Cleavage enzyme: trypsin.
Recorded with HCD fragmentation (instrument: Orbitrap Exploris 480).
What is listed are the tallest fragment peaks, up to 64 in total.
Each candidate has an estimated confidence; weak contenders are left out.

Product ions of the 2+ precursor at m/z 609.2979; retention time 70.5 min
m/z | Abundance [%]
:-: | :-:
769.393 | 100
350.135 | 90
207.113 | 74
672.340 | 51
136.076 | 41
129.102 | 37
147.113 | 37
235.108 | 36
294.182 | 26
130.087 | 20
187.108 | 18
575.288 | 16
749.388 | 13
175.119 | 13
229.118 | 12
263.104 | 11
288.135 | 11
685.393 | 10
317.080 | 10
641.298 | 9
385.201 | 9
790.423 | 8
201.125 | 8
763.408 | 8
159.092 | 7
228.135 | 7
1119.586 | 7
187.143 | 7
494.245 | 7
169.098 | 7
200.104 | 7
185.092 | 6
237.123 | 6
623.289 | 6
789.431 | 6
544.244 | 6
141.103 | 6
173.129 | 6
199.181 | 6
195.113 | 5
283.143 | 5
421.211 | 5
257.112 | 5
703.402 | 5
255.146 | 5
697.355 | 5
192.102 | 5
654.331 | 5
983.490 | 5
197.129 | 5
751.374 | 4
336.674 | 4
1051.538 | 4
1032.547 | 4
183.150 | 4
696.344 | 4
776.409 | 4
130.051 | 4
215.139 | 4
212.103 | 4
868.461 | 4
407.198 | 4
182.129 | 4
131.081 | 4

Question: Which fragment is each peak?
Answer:
* 129.10 = y_1-H2O
* 130.09 = y_1-NH3
* 141.10 = internal PA-CO
* 147.11 = y_1
* 169.10 = internal PA
* 195.11 = internal PP
* 197.13 = internal VP
* 207.11 = a_2
* 235.11 = b_2
* 263.10 = internal FD
* 294.18 = internal VPP
* 336.67 = y_6^2+
* 350.14 = b_3
* 385.20 = y_7^2+
* 407.20 = y_3
* 494.25 = internal PPPAM
* 575.29 = y_5
* 623.29 = internal PPPAME
* 654.33 = y_6-H2O
* 672.34 = y_6
* 769.39 = y_7
* 868.46 = y_8
* 983.49 = y_9

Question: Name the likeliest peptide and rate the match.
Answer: SFDVPPPAMEK
Reliability: high

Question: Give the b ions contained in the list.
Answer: b2 and b3.

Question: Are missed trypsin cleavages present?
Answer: None.